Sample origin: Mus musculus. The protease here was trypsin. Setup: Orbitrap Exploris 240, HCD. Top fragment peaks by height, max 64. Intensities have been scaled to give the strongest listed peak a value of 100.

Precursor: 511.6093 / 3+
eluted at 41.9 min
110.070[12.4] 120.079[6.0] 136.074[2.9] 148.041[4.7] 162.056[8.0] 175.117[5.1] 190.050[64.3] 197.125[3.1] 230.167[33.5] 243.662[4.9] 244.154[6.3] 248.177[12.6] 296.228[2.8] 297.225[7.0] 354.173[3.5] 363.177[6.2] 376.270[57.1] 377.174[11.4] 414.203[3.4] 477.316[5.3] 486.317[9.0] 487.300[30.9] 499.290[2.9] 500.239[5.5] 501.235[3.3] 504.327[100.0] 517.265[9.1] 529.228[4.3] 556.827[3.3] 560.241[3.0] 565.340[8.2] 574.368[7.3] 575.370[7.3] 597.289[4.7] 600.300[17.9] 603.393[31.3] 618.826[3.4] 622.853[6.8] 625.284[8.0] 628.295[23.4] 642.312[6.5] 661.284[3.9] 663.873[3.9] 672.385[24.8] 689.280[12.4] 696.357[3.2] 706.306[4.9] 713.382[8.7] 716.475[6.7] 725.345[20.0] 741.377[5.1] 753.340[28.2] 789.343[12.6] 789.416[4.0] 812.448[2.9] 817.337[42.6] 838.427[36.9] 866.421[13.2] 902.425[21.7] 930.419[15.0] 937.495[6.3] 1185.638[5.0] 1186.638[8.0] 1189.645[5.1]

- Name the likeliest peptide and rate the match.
  (ac)-M(ox)VDREQLVQK(tmt) (confidence 99%)

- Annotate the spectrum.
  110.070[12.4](n/a) 120.079[6.0](n/a) 136.074[2.9](n/a) 148.041[4.7](n/a) 162.056[8.0](a1) 175.117[5.1](n/a) 190.050[64.3](b1) 197.125[3.1](n/a) 230.167[33.5](tag ion) 243.662[4.9](n/a) 244.154[6.3](y2-NH3++) 248.177[12.6](n/a) 296.228[2.8](n/a) 297.225[7.0](n/a) 354.173[3.5](n/a) 363.177[6.2](n/a) 376.270[57.1](y1) 377.174[11.4](n/a) 414.203[3.4](int REQ) 477.316[5.3](n/a) 486.317[9.0](y2-H2O) 487.300[30.9](y2-NH3) 499.290[2.9](n/a) 500.239[5.5](int VDRE) 501.235[3.3](n/a) 504.327[100.0](y2) 517.265[9.1](n/a) 529.228[4.3](int DREQ) 556.827[3.3](y7-NH3++) 560.241[3.0](b4) 565.340[8.2](y7++) 574.368[7.3](n/a) 575.370[7.3](n/a) 597.289[4.7](n/a) 600.300[17.9](n/a) 603.393[31.3](y3) 618.826[3.4](n/a) 622.853[6.8](y8++) 625.284[8.0](b5-CH4SO) 628.295[23.4](n/a) 642.312[6.5](n/a) 661.284[3.9](a5) 663.873[3.9](y9-NH3++) 672.385[24.8](y9++) 689.280[12.4](b5) 696.357[3.2](n/a) 706.306[4.9](n/a) 713.382[8.7](n/a) 716.475[6.7](y4) 725.345[20.0](n/a) 741.377[5.1](n/a) 753.340[28.2](b6-CH4SO) 789.343[12.6](a6) 789.416[4.0](n/a) 812.448[2.9](n/a) 817.337[42.6](b6) 838.427[36.9](n/a) 866.421[13.2](b7-CH4SO) 902.425[21.7](a7) 930.419[15.0](b7) 937.495[6.3](n/a) 1185.638[5.0](n/a) 1186.638[8.0](n/a) 1189.645[5.1](n/a)